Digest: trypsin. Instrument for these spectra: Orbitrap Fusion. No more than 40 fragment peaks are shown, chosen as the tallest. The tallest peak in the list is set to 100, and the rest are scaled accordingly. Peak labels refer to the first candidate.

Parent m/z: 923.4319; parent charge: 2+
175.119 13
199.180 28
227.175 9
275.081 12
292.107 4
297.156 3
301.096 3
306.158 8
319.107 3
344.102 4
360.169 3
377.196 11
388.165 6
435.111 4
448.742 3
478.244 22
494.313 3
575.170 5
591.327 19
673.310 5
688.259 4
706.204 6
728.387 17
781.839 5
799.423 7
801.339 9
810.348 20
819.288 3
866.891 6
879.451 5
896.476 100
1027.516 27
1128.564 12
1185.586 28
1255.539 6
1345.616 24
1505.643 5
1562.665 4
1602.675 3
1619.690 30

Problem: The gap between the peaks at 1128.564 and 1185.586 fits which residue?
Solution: Delta = 57.022; match: glycine (G) (residue mass 57.021).

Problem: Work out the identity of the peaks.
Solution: 175.119: y_1 +R, 306.158: y_2 +M, 377.196: y_3 +A, 478.244: y_4 +T, 591.327: y_5 +L, 728.387: y_6 +H, 799.423: y_7 +A, 896.476: y_8 +P, 448.742: y_8++, 1027.516: y_9 +M, 1128.564: y_10 +T, 1185.586: y_11 +G, 1345.616: y_12 +C(+57.02), 673.310: y_12++, 1505.643: y_13 +C(+57.02), 1562.665: y_14 +G, 781.839: y_14++, 1619.690: y_15 +G, 810.348: y_15++, 866.891: y_16++ +I, 227.175: b_2 +II, 1255.539: b_12, 360.169: y_3-NH3, 879.451: y_8-NH3, 1602.675: y_15-NH3, 801.339: b_8-H2O, 199.180: a_2, 275.081: internal-GGC(+57.02), 301.096: internal-C(+57.02)GT-H2O, 319.107: internal-C(+57.02)GT, 388.165: internal-IGGC(+57.02), 435.111: internal-GGC(+57.02)C(+57.02)

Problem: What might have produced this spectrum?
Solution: IIGGC(+57.02)C(+57.02)GTMPAHLTAMR
Confidence: 99%